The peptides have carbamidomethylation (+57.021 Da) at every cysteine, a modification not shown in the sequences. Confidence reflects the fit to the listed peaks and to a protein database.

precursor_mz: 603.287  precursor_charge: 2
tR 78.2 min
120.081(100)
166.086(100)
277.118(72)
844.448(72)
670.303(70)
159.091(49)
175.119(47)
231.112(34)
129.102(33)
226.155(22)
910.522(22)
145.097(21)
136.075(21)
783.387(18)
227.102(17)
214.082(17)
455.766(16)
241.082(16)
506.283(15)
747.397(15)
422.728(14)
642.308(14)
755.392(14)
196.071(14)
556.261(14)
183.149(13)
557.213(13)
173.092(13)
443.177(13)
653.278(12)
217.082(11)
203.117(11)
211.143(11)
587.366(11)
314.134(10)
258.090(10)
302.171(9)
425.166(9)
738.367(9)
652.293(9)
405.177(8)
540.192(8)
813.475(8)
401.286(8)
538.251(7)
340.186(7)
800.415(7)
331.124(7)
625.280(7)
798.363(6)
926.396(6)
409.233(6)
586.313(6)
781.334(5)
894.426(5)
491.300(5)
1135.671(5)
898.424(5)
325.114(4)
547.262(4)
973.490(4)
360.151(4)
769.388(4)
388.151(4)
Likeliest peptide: LPESENLQEF
Match probability: 99%
Measured neutral mass: 1204.559 Da
Peptide ends: one end was not made by the enzyme
Interpreted peaks:
immonium F 120.08
y(1) 166.09
a(2) 183.15
b(2) 211.14
y(2)-H2O 277.12
internal-PES 314.13
internal-SEN 331.12
b(3) 340.19
y(3)-H2O 405.18
internal-PESE 443.18
b(5)-H2O 538.25
b(5) 556.26
a(6) 642.31
b(6)-H2O 652.29
b(6)-NH3 653.28
b(6) 670.30
a(7) 755.39
b(7) 783.39
b(8)-NH3 894.43

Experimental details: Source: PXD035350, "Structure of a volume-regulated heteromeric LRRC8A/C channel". Organisms in this study: Homo sapiens and Mus musculus. The peptides come from proteins digested with trypsin. Mass spectrometer used: Orbitrap Exploris 480.